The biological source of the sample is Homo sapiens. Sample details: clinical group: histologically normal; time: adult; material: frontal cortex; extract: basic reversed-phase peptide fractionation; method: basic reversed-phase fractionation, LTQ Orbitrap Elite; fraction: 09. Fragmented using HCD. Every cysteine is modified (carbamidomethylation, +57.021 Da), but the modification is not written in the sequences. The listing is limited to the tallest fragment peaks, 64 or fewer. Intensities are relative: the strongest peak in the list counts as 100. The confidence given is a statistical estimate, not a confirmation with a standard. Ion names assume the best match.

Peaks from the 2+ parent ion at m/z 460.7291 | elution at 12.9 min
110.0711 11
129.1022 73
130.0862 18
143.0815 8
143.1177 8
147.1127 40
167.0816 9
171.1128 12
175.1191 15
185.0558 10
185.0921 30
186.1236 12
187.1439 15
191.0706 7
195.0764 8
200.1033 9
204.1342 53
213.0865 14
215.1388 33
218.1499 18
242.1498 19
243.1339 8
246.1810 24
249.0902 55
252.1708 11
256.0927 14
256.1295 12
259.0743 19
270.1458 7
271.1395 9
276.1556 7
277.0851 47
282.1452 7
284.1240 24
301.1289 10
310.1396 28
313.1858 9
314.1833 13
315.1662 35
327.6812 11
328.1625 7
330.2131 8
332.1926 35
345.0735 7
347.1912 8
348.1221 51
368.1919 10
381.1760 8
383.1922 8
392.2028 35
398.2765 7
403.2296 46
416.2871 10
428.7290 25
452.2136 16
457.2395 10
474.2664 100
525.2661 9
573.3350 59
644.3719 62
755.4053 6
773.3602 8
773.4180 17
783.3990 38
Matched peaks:
m/z 129.1022: y(1)-18
m/z 130.0862: y(1)-17
m/z 143.0815: int(AA)
m/z 143.1177: int(AV-28)
m/z 147.1127: y(1)
m/z 171.1128: int(AV)
m/z 186.1236: y(2)-18
m/z 200.1033: int(AQ)
m/z 204.1342: y(2)
m/z 213.0865: b(2)-64
m/z 242.1498: int(AVA)
m/z 249.0902: a(2)
m/z 259.0743: b(2)-18
m/z 271.1395: int(AAQ)
m/z 277.0851: b(2)
m/z 284.1240: b(3)-64
m/z 313.1858: int(AVAA)
m/z 314.1833: y(3)-18
m/z 315.1662: y(3)-17
m/z 328.1625: int(AAQG)
m/z 332.1926: y(3)
m/z 348.1221: b(3)
m/z 383.1922: b(4)-64
m/z 403.2296: y(4)
m/z 428.7290: p-64^2
m/z 452.2136: p-17^2
m/z 457.2395: y(5)-17
m/z 474.2664: y(5)
m/z 525.2661: b(6)-64
m/z 573.3350: y(6)
m/z 644.3719: y(7)
m/z 755.4053: y(8)-18
m/z 773.4180: y(8)
Match: M(ox)EAVAAQGK [0.99]
PTMs: oxidation on M1 | Chemical formula: C37H65N11O14S | Error: +0.4 ppm | Cleavages seen: 8 of 8 | Neutral mass: 919.444 Da | Residues whose order the peaks leave open: none